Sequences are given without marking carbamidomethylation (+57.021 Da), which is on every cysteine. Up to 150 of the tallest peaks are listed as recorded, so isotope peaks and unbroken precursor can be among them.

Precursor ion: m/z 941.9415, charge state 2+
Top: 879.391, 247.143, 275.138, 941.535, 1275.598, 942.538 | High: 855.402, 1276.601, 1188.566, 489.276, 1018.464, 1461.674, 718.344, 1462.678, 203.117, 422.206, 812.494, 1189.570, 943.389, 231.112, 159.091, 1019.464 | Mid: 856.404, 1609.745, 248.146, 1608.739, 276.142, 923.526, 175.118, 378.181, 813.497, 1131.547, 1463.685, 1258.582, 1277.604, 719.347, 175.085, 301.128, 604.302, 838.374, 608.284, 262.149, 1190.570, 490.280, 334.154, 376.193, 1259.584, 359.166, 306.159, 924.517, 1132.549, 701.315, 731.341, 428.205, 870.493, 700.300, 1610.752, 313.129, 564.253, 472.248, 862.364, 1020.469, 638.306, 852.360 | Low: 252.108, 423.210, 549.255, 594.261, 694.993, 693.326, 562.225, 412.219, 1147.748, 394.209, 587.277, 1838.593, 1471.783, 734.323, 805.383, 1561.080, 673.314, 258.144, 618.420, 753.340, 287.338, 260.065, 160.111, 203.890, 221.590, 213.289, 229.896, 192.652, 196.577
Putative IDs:
  [Delta:H(2)C(2)]-TFFWSGLYHNDLNSR - 0.80
Fragment matches: y1 = 175.118; y2 = 262.149; y3 = 376.193; y4 = 489.276; y5 = 604.302; y6 = 718.344; y7 = 855.402; y7²⁺ = 428.205; y8 = 1018.464; y9 = 1131.547; y10 = 1188.566; y11 = 1275.598; y11²⁺ = 638.306; y12 = 1461.674; y12²⁺ = 731.341; y13 = 1608.739; b2 = 275.138; b3 = 422.206; b4 = 608.284; y3-NH3 = 359.166; y4-NH3 = 472.248; y5-NH3 = 587.277; y6-NH3 = 701.315; y7-NH3 = 838.374; y11-NH3 = 1258.582; b6-H2O = 734.323; a2 = 247.143; a3 = 394.209; internal-HN = 252.108; internal-SGL = 258.144; internal-YH = 301.128; internal-FW-CO = 306.159; internal-FW = 334.154; immonium W = 159.091; a2 isotope = 248.146; b2 isotope = 276.142; b3 isotope = 423.210; y4 isotope = 490.280; y6 isotope = 719.347; y7 isotope = 856.404; y8 isotope = 1019.464; y8 2nd isotope = 1020.469; y9 isotope = 1132.549; y10 isotope = 1189.570; y10 2nd isotope = 1190.570; y11-NH3 isotope = 1259.584; y11 isotope = 1276.601; y11 2nd isotope = 1277.604; y12 isotope = 1462.678; y12 2nd isotope = 1463.685; y13 isotope = 1609.745; y13 2nd isotope = 1610.752

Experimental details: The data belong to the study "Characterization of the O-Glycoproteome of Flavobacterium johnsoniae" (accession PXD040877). The sample was sourced from Flavobacterium johnsoniae UW101. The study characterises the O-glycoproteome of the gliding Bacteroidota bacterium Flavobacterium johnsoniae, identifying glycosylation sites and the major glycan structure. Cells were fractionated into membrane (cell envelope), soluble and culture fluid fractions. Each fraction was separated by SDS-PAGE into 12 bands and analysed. Conditions of this sample: strain: UW101; material: soluble fraction; extract: SDS-PAGE gel bands, trypsin digest. Proteins were subjected to digestion with trypsin. The spectra were recorded on Orbitrap Fusion Lumos.